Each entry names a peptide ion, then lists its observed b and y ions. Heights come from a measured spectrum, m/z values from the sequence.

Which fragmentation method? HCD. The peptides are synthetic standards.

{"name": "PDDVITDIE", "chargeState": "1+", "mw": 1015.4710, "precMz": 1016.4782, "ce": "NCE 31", "peaks": [[213.09, 6, "b(2)"], [261.14, 3, "y(2)"], [328.11, 75, "b(3)"], [427.18, 100, "b(4)"], [477.22, 2, "y(4)"], [540.27, 26, "b(5)"], [590.30, 2, "y(5)"], [641.31, 6, "b(6)"], [756.34, 28, "b(7)"], [869.43, 3, "b(8)"]]}

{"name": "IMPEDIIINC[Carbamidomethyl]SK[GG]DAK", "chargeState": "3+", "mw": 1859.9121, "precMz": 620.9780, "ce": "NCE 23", "peaks": [[147.11, 2, "y(1)"], [218.15, 3, "y(2)"], [245.13, 15, "b(2)"], [333.18, 1, "y(3)"], [468.71, 2, "y(7)++"], [525.26, 1, "y(8)++"], [662.35, 1, "y(5)"], [699.34, 1, "b(6)"], [760.37, 2, "y(12)++"], [808.90, 100, "y(13)++"], [812.42, 2, "b(7)"], [822.38, 2, "y(6)"], [874.42, 3, "y(14)++"], [936.42, 5, "y(7)"], [1049.50, 4, "y(8)"], [1162.59, 1, "y(9)"]]}

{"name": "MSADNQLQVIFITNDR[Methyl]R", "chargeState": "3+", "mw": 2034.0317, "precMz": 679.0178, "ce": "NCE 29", "peaks": [[173.12, 7, "y(2)++"], [175.12, 7, "y(1)"], [219.08, 24, "b(2)"], [290.12, 5, "b(3)"], [338.18, 4, "y(5)++"], [345.24, 23, "y(2)"], [405.14, 7, "b(4)"], [460.26, 2, "y(3)"], [468.26, 7, "y(7)++"], [519.19, 3, "b(5)"], [524.80, 9, "y(8)++"], [574.33, 20, "y(9)++"], [638.36, 42, "y(10)++"], [694.90, 69, "y(11)++"], [758.93, 34, "y(12)++"], [788.44, 5, "y(6)"], [815.95, 70, "y(13)++"], [873.47, 75, "y(14)++"], [908.99, 95, "y(15)++"], [952.50, 100, "y(16)++"]]}

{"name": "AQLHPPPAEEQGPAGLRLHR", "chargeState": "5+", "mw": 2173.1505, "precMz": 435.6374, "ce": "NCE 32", "peaks": [[175.12, 39, "y(1)"], [200.10, 12, "b(2)"], [307.19, 20, "y(8)+++"], [312.18, 4, "y(2)"], [313.19, 4, "b(3)"], [322.68, 10, "b(6)++"], [347.73, 1, "y(5)++"], [371.21, 12, "b(7)++"], [376.24, 29, "y(6)++"], [406.72, 11, "b(8)++"], [411.76, 49, "y(7)++"], [425.26, 5, "y(3)"], [450.25, 17, "b(4)"], [460.28, 76, "y(8)++"], [471.25, 8, "b(9)++"], [488.79, 100, "y(9)++"], [547.30, 7, "b(5)"], [552.82, 17, "y(10)++"], [617.34, 6, "y(11)++"], [644.35, 12, "b(6)"], [681.87, 1, "y(12)++"], [812.44, 21, "b(8)"], [814.44, 3, "y(15)++"], [941.48, 14, "b(9)"]]}

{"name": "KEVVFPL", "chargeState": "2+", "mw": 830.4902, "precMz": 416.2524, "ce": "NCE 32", "peaks": [[132.10, 1, "y(1)"], [229.15, 100, "y(2)"], [258.14, 10, "b(2)"], [357.21, 12, "b(3)"], [376.22, 4, "y(3)"], [456.28, 22, "b(4)"], [603.35, 50, "b(5)"]]}

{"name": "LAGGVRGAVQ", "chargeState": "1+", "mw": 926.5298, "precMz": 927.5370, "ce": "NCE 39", "peaks": [[147.08, 54, "y(1)"], [185.13, 37, "b(2)"], [242.15, 24, "b(3)"], [246.14, 43, "y(2)"], [299.17, 100, "b(4)"], [398.24, 40, "b(5)"], [530.30, 20, "y(5)"], [554.34, 85, "b(6)"], [611.36, 14, "b(7)"], [629.37, 14, "y(6)"], [682.40, 34, "b(8)"], [686.39, 7, "y(7)"], [743.42, 9, "y(8)"], [781.47, 36, "b(9)"], [814.45, 7, "y(9)"]]}

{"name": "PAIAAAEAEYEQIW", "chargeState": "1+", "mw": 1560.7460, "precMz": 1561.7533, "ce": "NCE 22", "peaks": [[353.22, 2, "b(4)"], [424.26, 3, "b(5)"], [495.29, 3, "b(6)"], [624.34, 12, "b(7)"], [695.37, 15, "b(8)"], [824.41, 30, "b(9)"], [938.43, 3, "y(7)"], [987.48, 26, "b(10)"], [1067.47, 2, "y(8)"], [1116.52, 34, "b(11)"], [1244.58, 60, "b(12)"], [1357.66, 100, "b(13)"]]}